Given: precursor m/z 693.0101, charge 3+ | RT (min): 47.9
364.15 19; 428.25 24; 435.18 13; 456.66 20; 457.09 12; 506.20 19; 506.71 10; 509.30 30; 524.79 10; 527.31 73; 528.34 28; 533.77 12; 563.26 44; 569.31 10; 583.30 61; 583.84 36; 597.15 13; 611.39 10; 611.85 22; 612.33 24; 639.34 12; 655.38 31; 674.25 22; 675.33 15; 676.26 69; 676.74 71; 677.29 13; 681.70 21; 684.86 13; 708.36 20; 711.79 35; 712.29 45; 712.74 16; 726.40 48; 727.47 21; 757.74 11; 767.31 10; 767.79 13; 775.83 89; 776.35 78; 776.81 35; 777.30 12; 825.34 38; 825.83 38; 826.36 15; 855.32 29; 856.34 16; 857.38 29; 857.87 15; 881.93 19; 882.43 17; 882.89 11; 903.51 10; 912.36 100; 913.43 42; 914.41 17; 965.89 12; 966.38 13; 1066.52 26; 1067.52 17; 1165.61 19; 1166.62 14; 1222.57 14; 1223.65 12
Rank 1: AGSVLVQAGPWVGYEQANCK
Confidence in the match: 99%
Monoisotopic mass: 2076.0099 Da
Intensity explained: 65%
Bonds covered: 11 of 19
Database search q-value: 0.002
Protein: Beta-crystallin B2 (Crybb2, P62696)
Fragment ions:
y3	364.15
y4	435.18
y5	563.26
y7	855.32
y8	912.36
y8(2+)	456.66
y9(2+)	506.20
y12(2+)	676.74
y13(2+)	712.29
y14(2+)	775.83
y15(2+)	825.83
y16(2+)	881.93
b5	428.25
b6	527.31
b7	655.38
b8	726.40
b11	1066.52
b11(2+)	533.77
b12	1165.61
b12(2+)	583.30
b13	1222.57
b13(2+)	612.33
b17(2+)	857.38
y6-18	674.25
b6-18	509.30
b8-18	708.36
b11-18(2+)	524.79
b19(2+) or y18-18(2+)	965.89
b6+i	528.34
b8+i	727.47
y7+i	856.34
y8+i	913.43
b11+i	1067.52
b12+i	1166.62
b13+i	1223.65

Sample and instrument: Biological source: Mus musculus. Sample details: material: retina. The protease here was trypsin. For these measurements the instrument was Orbitrap Eclipse and fragmentation was done by CID. Fragment tolerance: 0.5 m/z.